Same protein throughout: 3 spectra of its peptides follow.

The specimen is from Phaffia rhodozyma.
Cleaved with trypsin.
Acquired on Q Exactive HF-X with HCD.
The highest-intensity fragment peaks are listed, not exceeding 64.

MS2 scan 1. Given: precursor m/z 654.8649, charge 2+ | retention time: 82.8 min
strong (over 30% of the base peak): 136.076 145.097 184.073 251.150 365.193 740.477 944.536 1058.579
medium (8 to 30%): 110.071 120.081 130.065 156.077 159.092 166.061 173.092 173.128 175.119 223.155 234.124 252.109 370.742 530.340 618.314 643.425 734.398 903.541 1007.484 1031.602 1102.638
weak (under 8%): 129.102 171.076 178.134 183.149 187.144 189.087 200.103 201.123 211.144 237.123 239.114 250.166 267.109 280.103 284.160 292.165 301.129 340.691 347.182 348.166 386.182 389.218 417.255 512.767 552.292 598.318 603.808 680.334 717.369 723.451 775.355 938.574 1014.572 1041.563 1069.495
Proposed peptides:
#1 LHNPLPWYLR 99%
Peaks accounted for:
110.071  immonium H
136.076  immonium Y
159.092  immonium W
175.119  y1
183.149  int. PL-CO
211.144  int. PL
223.155  a2
251.150  b2
252.109  int. HN
347.182  b3-H2O
348.166  b3-NH3
365.193  b3
598.318  y9++
717.369  y5-NH3
734.398  y5
944.536  y7
1058.579  y8

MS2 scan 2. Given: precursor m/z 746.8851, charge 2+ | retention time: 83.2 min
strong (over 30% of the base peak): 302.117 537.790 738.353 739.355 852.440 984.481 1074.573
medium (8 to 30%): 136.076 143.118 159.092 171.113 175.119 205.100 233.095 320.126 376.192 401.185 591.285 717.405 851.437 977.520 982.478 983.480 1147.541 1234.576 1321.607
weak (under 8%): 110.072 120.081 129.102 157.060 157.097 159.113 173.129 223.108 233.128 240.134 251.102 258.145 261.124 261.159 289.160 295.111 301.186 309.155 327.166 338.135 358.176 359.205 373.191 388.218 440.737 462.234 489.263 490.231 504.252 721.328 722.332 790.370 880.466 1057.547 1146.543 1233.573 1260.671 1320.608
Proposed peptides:
#1 TMSVPPYPVQAFR 99%
Peaks accounted for:
120.081  immonium F
136.076  immonium Y
175.119  y1
205.100  a2
233.095  b2
233.128  int. PY-CO
261.124  int. PY
302.117  b3-H2O
320.126  b3
358.176  int. PPY
359.205  y6++
401.185  b4-H2O
440.737  y7++
489.263  y8++
504.252  y4-NH3
537.790  y9++
717.405  y6
880.466  y7
977.520  y8
1057.547  y9-NH3
1074.573  y9
1260.671  y11
Likely co-fragmented peptide: GLSSYMIFSQSNR, charge 2, m/z 745.36; its peaks: b2 171.113, b3 258.145, y2 289.160, y3 376.192, y5 591.285, y6 738.353, y7 851.437, y8 982.478

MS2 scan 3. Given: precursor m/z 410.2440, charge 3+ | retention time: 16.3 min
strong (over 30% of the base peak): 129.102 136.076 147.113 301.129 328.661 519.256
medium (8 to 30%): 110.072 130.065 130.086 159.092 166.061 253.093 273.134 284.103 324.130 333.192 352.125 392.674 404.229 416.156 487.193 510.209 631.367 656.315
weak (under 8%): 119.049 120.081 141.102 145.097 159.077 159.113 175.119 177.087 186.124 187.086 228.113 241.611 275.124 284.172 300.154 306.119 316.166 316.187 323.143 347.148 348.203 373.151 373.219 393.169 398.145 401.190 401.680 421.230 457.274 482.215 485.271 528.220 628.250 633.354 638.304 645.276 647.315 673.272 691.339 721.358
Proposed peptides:
#1 GKGEIIPLHHK 99%
Peaks accounted for:
110.072  immonium H
129.102  y1-H2O
130.086  y1-NH3
147.113  y1
186.124  b2
284.172  y2
316.187  y5++
421.230  y3
457.274  a5
485.271  b5
631.367  y5

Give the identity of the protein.
Endoplasmic reticulum ca-transporting P-type atpase (A0A0F7SXL9).

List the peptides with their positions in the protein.
LHNPLPWYLR (15-24), GKGEIIPLHHK (106-116), TMSVPPYPVQAFR (255-267).

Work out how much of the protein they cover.
34 of 1219 residues covered (3%).